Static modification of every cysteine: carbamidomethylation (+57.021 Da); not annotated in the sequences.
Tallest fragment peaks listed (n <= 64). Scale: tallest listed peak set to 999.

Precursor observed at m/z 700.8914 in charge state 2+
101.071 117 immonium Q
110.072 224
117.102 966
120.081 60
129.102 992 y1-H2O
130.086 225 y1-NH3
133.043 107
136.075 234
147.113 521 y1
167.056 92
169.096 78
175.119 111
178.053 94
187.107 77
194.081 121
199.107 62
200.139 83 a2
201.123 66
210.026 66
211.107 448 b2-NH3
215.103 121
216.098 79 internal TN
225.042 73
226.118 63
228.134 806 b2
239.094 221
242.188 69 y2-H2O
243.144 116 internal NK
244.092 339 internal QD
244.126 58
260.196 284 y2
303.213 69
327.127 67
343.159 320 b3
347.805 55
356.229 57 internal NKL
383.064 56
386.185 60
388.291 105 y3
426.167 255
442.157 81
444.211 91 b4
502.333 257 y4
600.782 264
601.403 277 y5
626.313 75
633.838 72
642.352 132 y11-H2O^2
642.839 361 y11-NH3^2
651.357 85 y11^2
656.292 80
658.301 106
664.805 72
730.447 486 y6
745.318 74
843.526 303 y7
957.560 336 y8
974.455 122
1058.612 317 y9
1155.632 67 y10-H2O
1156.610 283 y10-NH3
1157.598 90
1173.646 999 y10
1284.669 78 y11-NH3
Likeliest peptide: VQDTNLEVNKLK (prob. 99%)
PTMs: none
Share of listed intensity explained: 66%
Protein: Testis-specific gene 10 protein (TSGA10, Q9BZW7)
Taxon: Homo sapiens
Stretches of unproven order: none

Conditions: The sample was obtained from Homo sapiens. Sample details: material: ejaculated spermatozoa. The enzyme used for digestion was trypsin. The fragmentation method was HCD.